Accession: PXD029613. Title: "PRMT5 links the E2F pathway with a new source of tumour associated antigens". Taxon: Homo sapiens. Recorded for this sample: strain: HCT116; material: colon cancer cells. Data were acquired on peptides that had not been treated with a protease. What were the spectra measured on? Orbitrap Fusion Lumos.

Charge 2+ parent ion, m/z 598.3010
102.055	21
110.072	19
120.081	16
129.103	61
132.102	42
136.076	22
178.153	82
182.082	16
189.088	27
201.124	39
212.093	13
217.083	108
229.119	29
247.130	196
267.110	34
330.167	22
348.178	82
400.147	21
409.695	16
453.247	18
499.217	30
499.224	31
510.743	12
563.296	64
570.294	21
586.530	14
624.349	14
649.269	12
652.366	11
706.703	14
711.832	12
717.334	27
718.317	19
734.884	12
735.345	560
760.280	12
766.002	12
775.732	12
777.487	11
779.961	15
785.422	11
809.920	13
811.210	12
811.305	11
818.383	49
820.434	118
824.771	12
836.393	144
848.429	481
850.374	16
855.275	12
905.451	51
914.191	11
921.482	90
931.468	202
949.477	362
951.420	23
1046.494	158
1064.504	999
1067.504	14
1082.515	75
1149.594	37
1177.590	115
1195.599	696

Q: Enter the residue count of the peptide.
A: 10 amino acid residues.

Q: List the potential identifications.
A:
#1 KRYDGDITDL (0.99)

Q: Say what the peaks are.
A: 132.102 = y1, 136.076 = immonium Y, 189.088 = int TD-CO, 217.083 = int TD, 229.119 = y2-H2O, 247.130 = y2, 330.167 = y3-H2O, 348.178 = y3, 563.296 = b4, 717.334 = b6-H2O, 718.317 = b6-NH3, 735.345 = b6, 820.434 = a7, 848.429 = b7, 921.482 = a8, 931.468 = b8-H2O, 949.477 = b8, 1046.494 = b9-H2O, 1064.504 = b9, 1067.504 = y9, 1195.599 = prec

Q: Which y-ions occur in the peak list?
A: y1, y2, y3 and y9.

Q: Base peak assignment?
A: For m/z 1064.504, the assignment is b9: the first 9 residues (KRYDGDITD), charge 1+.